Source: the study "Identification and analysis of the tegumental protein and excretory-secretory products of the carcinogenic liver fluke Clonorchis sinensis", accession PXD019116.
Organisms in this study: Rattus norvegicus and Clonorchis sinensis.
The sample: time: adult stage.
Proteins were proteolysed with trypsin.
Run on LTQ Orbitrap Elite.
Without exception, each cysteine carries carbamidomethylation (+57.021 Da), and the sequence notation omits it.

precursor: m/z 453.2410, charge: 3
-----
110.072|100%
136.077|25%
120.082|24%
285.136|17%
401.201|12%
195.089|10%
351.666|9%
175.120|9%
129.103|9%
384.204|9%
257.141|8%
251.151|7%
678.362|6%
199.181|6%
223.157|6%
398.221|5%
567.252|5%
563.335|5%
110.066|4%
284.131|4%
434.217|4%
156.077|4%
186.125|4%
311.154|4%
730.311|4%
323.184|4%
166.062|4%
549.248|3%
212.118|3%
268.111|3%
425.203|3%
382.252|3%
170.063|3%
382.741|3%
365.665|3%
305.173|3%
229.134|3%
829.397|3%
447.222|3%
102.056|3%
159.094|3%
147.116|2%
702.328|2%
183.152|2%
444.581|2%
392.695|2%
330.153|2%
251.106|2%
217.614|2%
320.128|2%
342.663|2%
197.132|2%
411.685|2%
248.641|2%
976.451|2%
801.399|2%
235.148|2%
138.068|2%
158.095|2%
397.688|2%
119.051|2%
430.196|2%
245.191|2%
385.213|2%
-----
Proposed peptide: HGKEDYVFHLL
Certainty: 0.99
Calculated mass: 1356.6826 Da
Error: +13.6 ppm
Share of listed intensity explained: 67%
Backbone bonds with an ion: 7 of 10
Source protein: Iso-1-cytochrome c (CSKR_100245, A0A8T1MK39)
Ion assignments:
ion	m/z
y2	245.19
y3	382.25
b2	195.09
b3	323.18
b5	567.25
b5++	284.13
b6	730.31
b6++	365.67
b7	829.40
b8	976.45
b3-H2O	305.17
b4-H2O	434.22
b4-H2O++	217.61
b5-H2O	549.25
a6	702.33
a7	801.40
int GK	186.13
int HL-CO	223.16
int HL	251.15
int FH-CO	257.14
int FH	285.14
int VFH	384.20
int FHL	398.22
int GKED	430.20
imm. E	102.06
imm. H	110.07
imm. F	120.08
imm. Y	136.08